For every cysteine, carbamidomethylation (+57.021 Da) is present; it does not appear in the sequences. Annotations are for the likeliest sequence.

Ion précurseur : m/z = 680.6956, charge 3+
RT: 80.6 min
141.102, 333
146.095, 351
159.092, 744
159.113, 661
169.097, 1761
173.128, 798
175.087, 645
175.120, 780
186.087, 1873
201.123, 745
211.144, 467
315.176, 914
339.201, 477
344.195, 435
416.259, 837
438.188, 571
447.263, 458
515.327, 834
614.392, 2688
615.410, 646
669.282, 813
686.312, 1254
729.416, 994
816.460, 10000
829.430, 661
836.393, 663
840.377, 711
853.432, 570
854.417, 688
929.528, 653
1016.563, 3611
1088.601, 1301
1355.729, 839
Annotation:
175.120 → y1
416.259 → y3
515.327 → y4
614.392 → y5
729.416 → y6
816.460 → y7
929.528 → y8
1016.563 → y9
186.087 → b2
686.312 → b7
669.282 → b7-NH3
836.393 → b9-H2O
141.102 → internal PA-CO
169.097 → internal PA
173.128 → internal SL-CO
201.123 → internal SL
211.144 → internal LP
339.201 → internal PAVA
Peptide: NAANDSLPAVASLSDVVLQR 0.99
PTMs: none | Calculated mass: 2039.0647 Da | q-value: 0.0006 | From protein: Importin-95 (SMACR_05454, A0A8S8ZI08) | Observed mass: 2039.065 Da | Peptide ends: one end was not made by the enzyme | Stretches of unproven order: N1-A2, A3-L7, P8-A11, L18-Q19

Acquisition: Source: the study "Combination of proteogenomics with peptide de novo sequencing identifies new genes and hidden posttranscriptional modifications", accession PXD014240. The sample analysed here came from Sordaria macrospora. Experimental condition: strain: R19027 (wild type); genotype: wild type; genome: PRJNA391581; material: mycelium; time: 7 days; medium: BMM liquid medium; method: trypsin digestion, pH 8. The proteins underwent trypsin digestion.